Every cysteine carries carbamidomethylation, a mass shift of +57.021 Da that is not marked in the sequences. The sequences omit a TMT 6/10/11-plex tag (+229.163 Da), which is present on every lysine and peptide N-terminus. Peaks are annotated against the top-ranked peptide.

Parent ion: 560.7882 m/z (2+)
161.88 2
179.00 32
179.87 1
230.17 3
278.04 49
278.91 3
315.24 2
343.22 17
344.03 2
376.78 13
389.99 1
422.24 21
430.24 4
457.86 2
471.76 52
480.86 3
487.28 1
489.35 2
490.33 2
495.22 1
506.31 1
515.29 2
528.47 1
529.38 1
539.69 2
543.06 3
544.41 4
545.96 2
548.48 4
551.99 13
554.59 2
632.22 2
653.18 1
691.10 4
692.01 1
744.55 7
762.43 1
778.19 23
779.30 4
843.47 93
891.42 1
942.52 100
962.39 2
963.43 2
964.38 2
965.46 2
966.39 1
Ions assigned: 179.00 is y1; 278.04 is y2; 778.19 is y7; 343.22 is b1; 430.24 is b2; 843.47 is b6; 942.52 is b7; 551.99 is p-H2O++; 779.30 is y7 13C
Peptide call: ISGPCVVC
How sure: very high, 99%
PTMs: only the fixed ones
Calculated mass: 1119.5619 Da
Error: -0.1 ppm
Share of listed intensity explained: 67%
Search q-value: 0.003
Protein's organism: Homo sapiens

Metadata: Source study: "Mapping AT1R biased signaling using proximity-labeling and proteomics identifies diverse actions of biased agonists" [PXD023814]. Sampled organism(s): Homo sapiens. The study maps proteins near the angiotensin II type 1 receptor (AT1R) after stimulation with six ligands of different bias (full agonist, partial agonist, G protein-biased and beta-arrestin-biased agonists) at 90 s, 10 min and 60 min, using APEX peroxidase proximity labeling in receptor-overexpressing cells. Biotinylated proteins were enriched and quantified by multiplexed TMT proteomics, with four independent experiments per time point. Conditions of this sample: material: cells (streptavidin-enriched proximity-labeled proteins); genotype: doxycycline-inducible AT1R-APEX overexpression; extract: biotin-streptavidin enrichment; method: TMT multiplexed labeling, Orbitrap. Proteins were cut into peptides with trypsin. Fragmented using CID. MS2 resolution: low (0.5 m/z tolerance).